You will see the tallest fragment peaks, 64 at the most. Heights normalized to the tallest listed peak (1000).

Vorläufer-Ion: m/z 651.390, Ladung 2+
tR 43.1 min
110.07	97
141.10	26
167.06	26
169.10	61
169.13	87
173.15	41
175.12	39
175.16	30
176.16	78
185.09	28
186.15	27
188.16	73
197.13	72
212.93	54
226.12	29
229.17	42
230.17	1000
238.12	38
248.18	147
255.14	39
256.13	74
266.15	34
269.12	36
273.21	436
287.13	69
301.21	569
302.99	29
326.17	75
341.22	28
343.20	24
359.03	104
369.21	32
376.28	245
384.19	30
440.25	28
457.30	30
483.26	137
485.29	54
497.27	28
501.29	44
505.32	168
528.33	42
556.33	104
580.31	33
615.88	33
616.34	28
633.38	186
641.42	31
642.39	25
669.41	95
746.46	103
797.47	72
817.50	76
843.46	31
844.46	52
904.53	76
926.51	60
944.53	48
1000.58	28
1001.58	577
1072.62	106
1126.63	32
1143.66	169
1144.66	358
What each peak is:
- whole tag, 230.17
- y7, 1001.58
- b1, 301.21
- a1, 273.21
- y1, 376.28
- y3, 633.38
- y2, 505.32
- b4, 556.33
- y4, 746.46
- b5, 669.41
- y5, 817.50
- y6, 904.53
- internal PSA, 256.13
- b6, 797.47
- b7, 926.51
- b3, 485.29
- y7 2+, 501.29
- a4, 528.33
- internal PSA-H2O, 238.12
- internal PSAL, 369.21
- a5, 641.42
- a3, 457.30
- internal PS, 185.09
- internal PSALQ, 497.27
- y3-NH3, 616.34
- parent-H2O 2+, 642.39
Best hit: (tmt)-APSALQEK(tmt)
Certainty: 0.99
Mods: a TMT 6/10/11-plex tag on the N-terminus and a TMT 6/10/11-plex tag on K8; Elemental formula: C52[13C]8H102N12[15N]2O17; Share of listed intensity explained: 63%; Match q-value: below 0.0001; Residues whose order the peaks leave open: none

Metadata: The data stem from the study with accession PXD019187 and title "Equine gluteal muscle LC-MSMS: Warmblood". Sampled organism(s): Equus caballus. Sample details: strain: Warmblood; material: gluteus medius muscle; mixed groups: myofibrillar myopathy and control horses in one TMT10 set; extract: RIPA buffer protein extract, tryptic peptides. The peptides come from proteins digested with trypsin. Acquisition instrument: Q Exactive HF.